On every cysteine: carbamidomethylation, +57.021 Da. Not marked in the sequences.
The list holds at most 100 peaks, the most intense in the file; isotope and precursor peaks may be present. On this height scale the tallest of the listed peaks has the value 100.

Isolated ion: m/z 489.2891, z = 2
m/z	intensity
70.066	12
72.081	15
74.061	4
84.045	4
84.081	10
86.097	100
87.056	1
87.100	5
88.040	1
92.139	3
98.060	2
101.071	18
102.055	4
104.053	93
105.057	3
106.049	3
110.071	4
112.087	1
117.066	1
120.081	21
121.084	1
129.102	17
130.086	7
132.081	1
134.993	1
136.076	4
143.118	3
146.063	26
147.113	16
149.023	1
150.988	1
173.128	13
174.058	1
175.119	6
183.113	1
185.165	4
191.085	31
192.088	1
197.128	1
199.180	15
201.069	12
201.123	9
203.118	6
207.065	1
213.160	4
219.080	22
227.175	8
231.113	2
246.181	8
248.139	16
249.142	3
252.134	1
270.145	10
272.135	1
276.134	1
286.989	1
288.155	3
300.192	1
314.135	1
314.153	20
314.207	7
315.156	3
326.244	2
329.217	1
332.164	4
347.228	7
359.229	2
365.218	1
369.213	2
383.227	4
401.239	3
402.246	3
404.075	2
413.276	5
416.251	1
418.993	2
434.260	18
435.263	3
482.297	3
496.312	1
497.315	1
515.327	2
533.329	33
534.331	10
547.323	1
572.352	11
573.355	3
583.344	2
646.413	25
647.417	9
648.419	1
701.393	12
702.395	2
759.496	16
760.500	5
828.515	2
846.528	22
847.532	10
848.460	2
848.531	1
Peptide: MSLIVSTVK (confidence 99%)
Modifications: none | Formula: C43H80N10O13S | Share of listed intensity explained: 74% | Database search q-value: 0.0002 | Neutral mass: 976.564 Da
Assigned peaks:
  147.113 y1
  246.181 y2
  347.228 y3
  434.260 y4
  533.329 y5
  646.413 y6
  759.496 y7
  846.528 y8
  219.080 b2
  332.164 b3
  129.102 y1-H2O
  130.086 y1-NH3
  329.217 y3-H2O
  416.251 y4-H2O
  828.515 y8-H2O
  201.069 b2-H2O
  314.153 b3-H2O
  191.085 a2
  173.128 int. SL-CO
  183.113 int. SL-H2O
  185.165 int. IV-CO
  199.180 int. LI-CO
  201.123 int. SL
  213.160 int. IV
  227.175 int. LI
  270.145 int. VST-H2O
  288.155 int. VST
  300.192 int. IVS
  314.207 int. SLI
  326.244 int. LIV
  401.239 int. IVST
  413.276 int. SLIV
  72.081 Imm-V
  74.061 Imm-T
  84.081 Imm-K-NH3
  86.097 Imm-L/I
  104.053 Imm-M
  87.100 Imm-L/I isotope
  105.057 Imm-M isotope
  192.088 a2 isotope
  315.156 b3-H2O isotope
  435.263 y4 isotope
  534.331 y5 isotope
  647.417 y6 isotope
  648.419 y6 2nd isotope
  760.500 y7 isotope
  847.532 y8 isotope
  848.531 y8 2nd isotope

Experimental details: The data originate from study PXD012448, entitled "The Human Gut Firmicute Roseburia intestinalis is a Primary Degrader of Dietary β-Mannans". This sample is of Roseburia intestinalis L1-82 origin. Recorded for this sample: strain: L1-82; genome: PRJNA30005; medium: YCFA with 0.5% acetylated galactoglucomannan; time: mid-exponential phase. Proteins were digested with trypsin. Instrument: Q Exactive (fragmentation by HCD).